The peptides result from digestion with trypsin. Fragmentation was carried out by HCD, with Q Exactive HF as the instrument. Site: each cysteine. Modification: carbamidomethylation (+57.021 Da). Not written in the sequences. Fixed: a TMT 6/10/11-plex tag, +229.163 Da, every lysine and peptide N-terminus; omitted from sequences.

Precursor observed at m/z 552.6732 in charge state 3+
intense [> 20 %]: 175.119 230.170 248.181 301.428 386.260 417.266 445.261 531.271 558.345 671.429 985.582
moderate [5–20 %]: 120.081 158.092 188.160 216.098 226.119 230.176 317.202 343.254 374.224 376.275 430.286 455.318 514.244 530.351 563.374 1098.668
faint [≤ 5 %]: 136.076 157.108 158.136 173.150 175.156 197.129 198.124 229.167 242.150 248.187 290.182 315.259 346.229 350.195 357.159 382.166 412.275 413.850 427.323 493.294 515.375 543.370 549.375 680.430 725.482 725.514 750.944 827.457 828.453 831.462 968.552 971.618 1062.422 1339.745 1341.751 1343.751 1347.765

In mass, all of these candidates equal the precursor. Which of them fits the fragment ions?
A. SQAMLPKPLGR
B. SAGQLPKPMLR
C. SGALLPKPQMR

C, that is, SGALLPKPQMR.

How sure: high, 99%
Peak annotations: 157.108: y1-H2O, 158.092: y1-NH3, 175.119: y1, 198.124: PQ-CO internal, 226.119: PQ internal, 230.170: whole tag, 242.150: GAL internal, 317.202: b1, 346.229: a2, 357.159: PQM internal, 374.224: b2, 417.266: a3, 427.323: PK-CO internal, 445.261: b3, 455.318: PK internal, 493.294: y6++, 514.244: y4-NH3, 530.351: a4, 531.271: y4, 558.345: b4, 563.374: b7++, 671.429: b5, 680.430: PKPQ internal, 968.552: y6-NH3, 985.582: y6, 1098.668: y7